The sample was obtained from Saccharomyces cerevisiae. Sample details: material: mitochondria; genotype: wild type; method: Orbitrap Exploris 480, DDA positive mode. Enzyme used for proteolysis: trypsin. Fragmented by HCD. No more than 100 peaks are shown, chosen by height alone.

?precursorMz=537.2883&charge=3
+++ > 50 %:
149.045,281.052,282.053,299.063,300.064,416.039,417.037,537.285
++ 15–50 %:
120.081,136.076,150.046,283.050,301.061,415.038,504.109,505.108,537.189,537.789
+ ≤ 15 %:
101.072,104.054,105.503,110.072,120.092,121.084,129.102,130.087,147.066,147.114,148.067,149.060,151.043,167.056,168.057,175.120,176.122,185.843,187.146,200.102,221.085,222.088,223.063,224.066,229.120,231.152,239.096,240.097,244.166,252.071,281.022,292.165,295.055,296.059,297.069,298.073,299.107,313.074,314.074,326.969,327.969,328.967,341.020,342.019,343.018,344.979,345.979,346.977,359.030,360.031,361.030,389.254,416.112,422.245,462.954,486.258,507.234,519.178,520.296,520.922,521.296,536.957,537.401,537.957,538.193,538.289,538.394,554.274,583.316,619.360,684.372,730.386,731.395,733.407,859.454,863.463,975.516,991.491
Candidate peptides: {"KIDEPFFNVMLTR": "90%"}
Modified residues: none
Elemental formula: C74H116N18O20S
Mass error: +6.0 ppm
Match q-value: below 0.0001
Protein: RNA-binding protein RMD9, mitochondrial (RMD9, P53140)
Position in protein: 441-453
Matched peaks: 104.054 = immonium M; 120.081 = immonium F; 121.084 = immonium F isotope; 175.120 = y1; 176.122 = y1 isotope; 292.165 = b5 2+; 389.254 = y3; 486.258 = b4; 520.296 = y4; 521.296 = y4 isotope; 537.285 = precursor 3+; 583.316 = b5; 619.360 = y5; 730.386 = b6; 731.395 = b6 isotope; 733.407 = y6; 859.454 = b7-H2O; 863.463 = y7-NH3; 991.491 = b8